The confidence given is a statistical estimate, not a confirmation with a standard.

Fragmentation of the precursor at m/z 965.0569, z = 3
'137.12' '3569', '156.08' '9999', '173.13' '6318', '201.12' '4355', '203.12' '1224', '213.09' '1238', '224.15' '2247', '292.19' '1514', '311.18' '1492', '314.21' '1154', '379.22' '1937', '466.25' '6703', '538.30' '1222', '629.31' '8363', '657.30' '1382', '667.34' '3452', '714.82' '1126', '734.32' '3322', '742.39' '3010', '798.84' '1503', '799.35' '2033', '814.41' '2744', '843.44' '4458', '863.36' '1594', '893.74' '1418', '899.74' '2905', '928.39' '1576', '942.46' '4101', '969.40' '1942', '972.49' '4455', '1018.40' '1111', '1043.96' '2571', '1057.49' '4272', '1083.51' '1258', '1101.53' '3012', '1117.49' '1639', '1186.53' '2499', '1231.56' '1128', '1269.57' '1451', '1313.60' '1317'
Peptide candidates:
* SLLSHEFQDET(+79.97)DT(+79.97)EEETLYSSK(+8.01)H	99%
Mods: phosphorylation on T11, phosphorylation on T13 and a heavy SILAC label on K22; Theoretical neutral mass: 2892.1507 Da; Precursor mass error: -0.6 ppm; Protein: Carboxypeptidase D (CPD, O75976); Protein positions: 1358-1380; Taxon: Homo sapiens; Measured neutral mass: 2892.149 Da; Residues the ladder does not order: S1-L2, S4-H5, T11-E14
Peak annotations:
'137.12' '3569' [?], '156.08' '9999' [y1], '173.13' '6318' [a2], '201.12' '4355' [b2], '203.12' '1224' [?], '213.09' '1238' [?], '224.15' '2247' [int SK(+8.01)], '292.19' '1514' [y2], '311.18' '1492' [int SSK(+8.01)], '314.21' '1154' [b3], '379.22' '1937' [y3], '466.25' '6703' [y4], '538.30' '1222' [b5], '629.31' '8363' [y5], '657.30' '1382' [y11-H3PO4^2+], '667.34' '3452' [b6], '714.82' '1126' [y12-H3PO4^2+], '734.32' '3322' [?], '742.39' '3010' [y6], '798.84' '1503' [?], '799.35' '2033' [?], '814.41' '2744' [b7], '843.44' '4458' [y7], '863.36' '1594' [?], '893.74' '1418' [?], '899.74' '2905' [?], '928.39' '1576' [?], '942.46' '4101' [b8], '969.40' '1942' [?], '972.49' '4455' [y8], '1018.40' '1111' [?], '1043.96' '2571' [?], '1057.49' '4272' [b9], '1083.51' '1258' [y9-H2O], '1101.53' '3012' [y9], '1117.49' '1639' [?], '1186.53' '2499' [b10], '1231.56' '1128' [?], '1269.57' '1451' [b11-H3PO4], '1313.60' '1317' [y11-H3PO4]

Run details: The material is from Homo sapiens. The instrument was Orbitrap Fusion.